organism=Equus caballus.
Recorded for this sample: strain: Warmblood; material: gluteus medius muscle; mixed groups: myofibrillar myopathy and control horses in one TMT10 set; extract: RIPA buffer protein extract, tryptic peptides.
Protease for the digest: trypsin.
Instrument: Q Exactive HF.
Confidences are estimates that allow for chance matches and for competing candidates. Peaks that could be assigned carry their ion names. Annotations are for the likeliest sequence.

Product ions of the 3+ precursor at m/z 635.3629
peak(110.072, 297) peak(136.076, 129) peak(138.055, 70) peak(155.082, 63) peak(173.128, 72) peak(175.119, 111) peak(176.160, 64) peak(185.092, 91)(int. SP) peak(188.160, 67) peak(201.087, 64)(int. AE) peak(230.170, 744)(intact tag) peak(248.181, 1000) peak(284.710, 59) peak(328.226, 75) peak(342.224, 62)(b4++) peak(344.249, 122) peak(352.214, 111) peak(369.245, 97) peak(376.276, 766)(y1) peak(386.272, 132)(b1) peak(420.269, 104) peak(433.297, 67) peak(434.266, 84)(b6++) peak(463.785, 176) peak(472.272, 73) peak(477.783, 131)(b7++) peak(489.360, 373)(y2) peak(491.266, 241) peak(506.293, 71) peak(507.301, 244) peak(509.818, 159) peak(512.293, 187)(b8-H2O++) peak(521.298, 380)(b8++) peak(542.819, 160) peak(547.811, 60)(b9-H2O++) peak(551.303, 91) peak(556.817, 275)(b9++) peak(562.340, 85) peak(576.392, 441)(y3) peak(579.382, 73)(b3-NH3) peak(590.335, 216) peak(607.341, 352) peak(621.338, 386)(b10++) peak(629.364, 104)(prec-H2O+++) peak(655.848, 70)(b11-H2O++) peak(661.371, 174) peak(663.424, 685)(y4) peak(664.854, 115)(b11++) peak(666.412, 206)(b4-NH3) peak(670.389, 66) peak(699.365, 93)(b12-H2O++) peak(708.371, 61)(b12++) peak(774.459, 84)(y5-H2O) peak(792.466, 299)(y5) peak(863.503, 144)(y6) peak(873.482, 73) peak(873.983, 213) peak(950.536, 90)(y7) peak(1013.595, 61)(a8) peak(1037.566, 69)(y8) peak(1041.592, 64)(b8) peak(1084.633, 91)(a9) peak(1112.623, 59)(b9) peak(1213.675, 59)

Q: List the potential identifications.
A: [+229.1629]-RPLSPSSSAESSLK[+229.1629] [very strong, 99%]

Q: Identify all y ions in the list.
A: y1, y2, y3, y4, y5, y6, y7 and y8.

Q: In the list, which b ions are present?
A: b1, b4, b6, b7, b8, b9, b10, b11 and b12.

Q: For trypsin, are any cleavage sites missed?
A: Zero.